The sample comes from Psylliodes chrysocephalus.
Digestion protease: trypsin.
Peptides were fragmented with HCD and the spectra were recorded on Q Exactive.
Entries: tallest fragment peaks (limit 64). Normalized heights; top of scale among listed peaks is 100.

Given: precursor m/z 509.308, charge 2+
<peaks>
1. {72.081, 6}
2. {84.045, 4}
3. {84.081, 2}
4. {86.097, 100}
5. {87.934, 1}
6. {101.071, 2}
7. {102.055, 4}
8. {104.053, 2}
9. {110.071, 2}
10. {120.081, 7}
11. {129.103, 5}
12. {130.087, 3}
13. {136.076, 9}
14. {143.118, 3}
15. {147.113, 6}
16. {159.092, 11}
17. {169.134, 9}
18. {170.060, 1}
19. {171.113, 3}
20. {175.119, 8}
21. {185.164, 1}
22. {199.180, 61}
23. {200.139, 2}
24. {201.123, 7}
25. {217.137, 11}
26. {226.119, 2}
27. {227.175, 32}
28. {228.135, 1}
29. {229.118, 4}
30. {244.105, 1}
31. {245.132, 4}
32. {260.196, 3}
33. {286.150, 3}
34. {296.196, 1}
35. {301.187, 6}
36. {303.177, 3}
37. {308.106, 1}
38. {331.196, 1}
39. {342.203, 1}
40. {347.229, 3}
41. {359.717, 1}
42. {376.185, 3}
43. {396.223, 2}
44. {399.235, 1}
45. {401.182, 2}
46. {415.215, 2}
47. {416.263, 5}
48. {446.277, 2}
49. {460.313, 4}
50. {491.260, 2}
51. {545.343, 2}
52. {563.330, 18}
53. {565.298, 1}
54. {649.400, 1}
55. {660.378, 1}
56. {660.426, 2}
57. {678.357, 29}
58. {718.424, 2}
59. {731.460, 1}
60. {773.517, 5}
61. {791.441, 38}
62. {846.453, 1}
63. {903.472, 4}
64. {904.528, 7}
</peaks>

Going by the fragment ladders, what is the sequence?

Precursor m/z 509.308 at 2+ works out to 1016.601 Da neutral mass.

Reading the y ions from the C-terminus, with water plus a proton (19.018) as the start:
y1 175.119: +156.101 = R
y2 303.177: +128.058 = Q
y3 416.263: +113.086 = L/I
y4 563.330: +147.067 = F
y5 678.357: +115.027 = D
y6 791.441: +113.084 = L/I
y7 904.528: +113.087 = L/I
Remainder from the last y ion to MH+: 113.08 = L/I

Result: LLIDFLQR, 1016.602 Da (calculated). Telling L from I takes more than these masses.

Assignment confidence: 0.99
Interpreted peaks: 84.05 is imm Q-NH3 | 86.10 is imm L/I | 101.07 is imm Q | 120.08 is imm F | 175.12 is y1 | 199.18 is a2 | 201.12 is int. ID-CO | 227.18 is b2 | 229.12 is int. ID | 286.15 is y2-NH3 | 303.18 is y2 | 342.20 is int. LID | 376.19 is int. IDF | 396.22 is y6²⁺ | 399.24 is y3-NH3 | 416.26 is y3 | 563.33 is y4 | 678.36 is y5 | 791.44 is y6 | 904.53 is y7